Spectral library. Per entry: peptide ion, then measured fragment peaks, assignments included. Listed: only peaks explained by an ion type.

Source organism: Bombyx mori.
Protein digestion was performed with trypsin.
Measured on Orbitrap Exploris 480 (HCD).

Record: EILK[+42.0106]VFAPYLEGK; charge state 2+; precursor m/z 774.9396
169.098 <52> [internal AP]  186.124 <57> [y2-H2O]  204.135 <176> [y2]  215.139 <590> [a2]  225.124 <71> [b2-H2O]
233.129 <79> [internal PY-CO]  242.187 <182> [internal K[+42.0106]V-CO]  243.135 <418> [b2]  249.159 <113> [internal YL-CO]  261.125 <134> [internal PY]
270.183 <102> [internal K[+42.0106]V]  277.156 <83> [internal YL]  284.198 <433> [internal LK[+42.0106]]  315.168 <113> [y3-H2O]  333.177 <159> [y3]
338.208 <152> [b3-H2O]  356.222 <70> [b3]  374.209 <108> [internal PYL]  383.267 <130> [internal LK[+42.0106]V]  445.248 <59> [internal APYL]
446.262 <205> [y4]  503.250 <167> [internal PYLE]  508.315 <187> [b4-H2O]  526.326 <136> [b4]  688.375 <83> [y6-H2O]
706.379 <999> [y6]  777.419 <359> [y7]  924.487 <722> [y8]  1023.555 <506> [y9]  1193.659 <179> [y10]
1306.740 <91> [y11]
Certainty: very likely

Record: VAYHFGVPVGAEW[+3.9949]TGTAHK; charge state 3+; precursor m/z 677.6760
159.092 <176> [immonium W]  169.134 <264> [internal VP-CO]  197.129 <117> [internal VP]  254.150 <130> [internal GVP]  266.161 <90> [y2-H2O]
284.172 <202> [y2]  355.209 <90> [y3]  436.227 <156> [b8 2+]  441.226 <81> [internal HFGV]  443.241 <68> [a4]
471.236 <98> [b4]  513.278 <230> [y5]  596.321 <59> [y6-H2O]  614.327 <350> [y6]  618.306 <104> [b5]
629.318 <76> [y12 2+]  675.326 <325> [b6]  746.399 <194> [a7]  774.395 <999> [b7]  787.376 <138> [y7-NH3]
804.400 <214> [y7]  933.439 <179> [y8]  970.516 <70> [b9]  1004.487 <65> [y9]  1027.535 <115> [b10]
1043.496 <87> [y10-H2O]  1061.504 <376> [y10]  1098.575 <66> [b11]  1160.576 <73> [y11]
Certainty: very likely